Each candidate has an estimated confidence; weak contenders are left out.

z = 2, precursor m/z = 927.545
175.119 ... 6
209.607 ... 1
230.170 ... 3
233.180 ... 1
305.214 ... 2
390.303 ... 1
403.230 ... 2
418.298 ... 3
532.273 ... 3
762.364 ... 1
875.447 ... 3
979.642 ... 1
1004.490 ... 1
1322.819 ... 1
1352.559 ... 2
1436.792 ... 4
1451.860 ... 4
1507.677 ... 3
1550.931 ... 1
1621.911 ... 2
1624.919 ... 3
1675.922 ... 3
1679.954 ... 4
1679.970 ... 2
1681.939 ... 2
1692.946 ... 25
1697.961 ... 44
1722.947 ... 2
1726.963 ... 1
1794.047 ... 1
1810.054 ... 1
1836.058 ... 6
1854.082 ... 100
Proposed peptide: [TMTpro]-IK[TMTpro]EITEEVER
ID confidence: 0.90
Lower-ranked matches: -
Modified residues: a TMTpro tag on the N-terminus and a TMTpro tag on K2; Backbone bonds with an ion: 8 of 9; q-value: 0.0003; Protein: Mitofusin-2 (MFN2, A0A9F2RA31); Position in protein: 419-428; Protein's organism: Python bivittatus; Precursor neutral mass: 1853.075 Da; Order taken from the database: T5-E6
Annotated peaks: 175.119 = y1 | 403.230 = y3 | 532.273 = y4 | 762.364 = y6 | 875.447 = y7 | 1004.490 = y8 | 1436.792 = y9 | 418.298 = b1 | 979.642 = b3 | 1322.819 = b6 | 1451.860 = b7 | 1550.931 = b8 | 1679.970 = b9 | 390.303 = a1 | 1854.082 = prec | 305.214 = whole tag

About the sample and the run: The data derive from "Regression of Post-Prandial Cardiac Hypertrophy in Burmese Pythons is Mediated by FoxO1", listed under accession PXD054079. Origin (species): Python bivittatus. For digestion, trypsin was used. The data come from Q Exactive HF-X. Processing: isotope clusters collapsed and converted to charge 1; other peaks left as measured.